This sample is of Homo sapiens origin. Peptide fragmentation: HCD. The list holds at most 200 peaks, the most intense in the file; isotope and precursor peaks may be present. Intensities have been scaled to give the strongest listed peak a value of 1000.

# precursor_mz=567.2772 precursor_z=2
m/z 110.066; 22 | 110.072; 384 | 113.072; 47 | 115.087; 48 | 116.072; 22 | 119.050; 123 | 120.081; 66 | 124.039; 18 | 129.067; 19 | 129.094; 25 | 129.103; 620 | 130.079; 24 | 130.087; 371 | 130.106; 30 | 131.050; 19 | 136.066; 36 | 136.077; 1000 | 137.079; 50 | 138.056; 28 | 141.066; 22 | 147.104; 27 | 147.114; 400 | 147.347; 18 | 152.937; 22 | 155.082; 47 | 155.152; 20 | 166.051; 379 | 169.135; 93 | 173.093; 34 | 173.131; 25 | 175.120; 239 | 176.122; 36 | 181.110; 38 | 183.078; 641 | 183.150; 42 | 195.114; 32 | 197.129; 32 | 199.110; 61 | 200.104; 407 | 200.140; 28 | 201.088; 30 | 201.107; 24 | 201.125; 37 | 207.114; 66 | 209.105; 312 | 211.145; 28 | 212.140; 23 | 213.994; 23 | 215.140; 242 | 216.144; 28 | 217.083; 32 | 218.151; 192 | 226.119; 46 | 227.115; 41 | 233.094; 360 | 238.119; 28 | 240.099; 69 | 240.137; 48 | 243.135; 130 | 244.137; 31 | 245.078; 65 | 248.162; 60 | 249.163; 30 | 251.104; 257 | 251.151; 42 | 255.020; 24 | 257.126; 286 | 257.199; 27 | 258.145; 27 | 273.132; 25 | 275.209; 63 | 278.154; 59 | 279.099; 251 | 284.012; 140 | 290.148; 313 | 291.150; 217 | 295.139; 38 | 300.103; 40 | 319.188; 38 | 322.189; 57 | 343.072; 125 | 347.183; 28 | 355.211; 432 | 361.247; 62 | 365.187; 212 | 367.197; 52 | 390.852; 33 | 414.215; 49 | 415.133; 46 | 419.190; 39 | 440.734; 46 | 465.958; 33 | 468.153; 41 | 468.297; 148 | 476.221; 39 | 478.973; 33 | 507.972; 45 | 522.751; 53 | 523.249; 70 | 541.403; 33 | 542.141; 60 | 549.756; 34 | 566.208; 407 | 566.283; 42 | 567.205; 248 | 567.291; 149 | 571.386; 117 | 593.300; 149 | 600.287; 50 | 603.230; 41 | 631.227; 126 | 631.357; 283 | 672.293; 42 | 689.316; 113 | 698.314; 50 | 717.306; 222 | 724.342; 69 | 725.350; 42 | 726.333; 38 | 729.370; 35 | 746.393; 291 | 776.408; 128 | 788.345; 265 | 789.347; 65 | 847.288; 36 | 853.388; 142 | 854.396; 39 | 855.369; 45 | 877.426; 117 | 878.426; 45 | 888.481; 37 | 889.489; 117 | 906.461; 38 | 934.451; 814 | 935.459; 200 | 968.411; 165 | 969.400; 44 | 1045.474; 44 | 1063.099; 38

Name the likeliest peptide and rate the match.
AQGMDYLHAK
Est. probability: 99%

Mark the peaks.
- H immonium, 110.072
- y(1)-18, 129.103
- y(1)-17, 130.087
- y(1)-18 13C, 130.106
- Y immonium, 136.077
- Y immonium 13C, 137.079
- y(1), 147.114
- int HA-28, 181.110
- b(2)-17, 183.078
- b(2), 200.104
- y(2)-18, 200.140
- b(2) 13C, 201.107
- y(2)-17, 201.125
- int HA, 209.105
- y(2), 218.151
- b(3)-17, 240.099
- int DY-28, 251.104
- int LH, 251.151
- b(3), 257.126
- int DY, 279.099
- int LHA, 322.189
- y(3), 355.211
- y(6)-17(2+), 365.187
- int YLH, 414.215
- y(4), 468.297
- y(9)-18(2+), 522.751
- y(9)-17(2+), 523.249
- y(5), 631.357
- y(6), 746.393
- y(7), 877.426
- y(7) 13C, 878.426
- y(8), 934.451
- y(8) 13C, 935.459
- y(9)-17, 1045.474

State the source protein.
Serine/threonine-protein kinase A-Raf (ARAF, P10398), residues 414 to 423; it is shared, with other genes numbering 2.

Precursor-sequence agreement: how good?
m/z calculated: 567.2740. Resulting error: +5.6 ppm.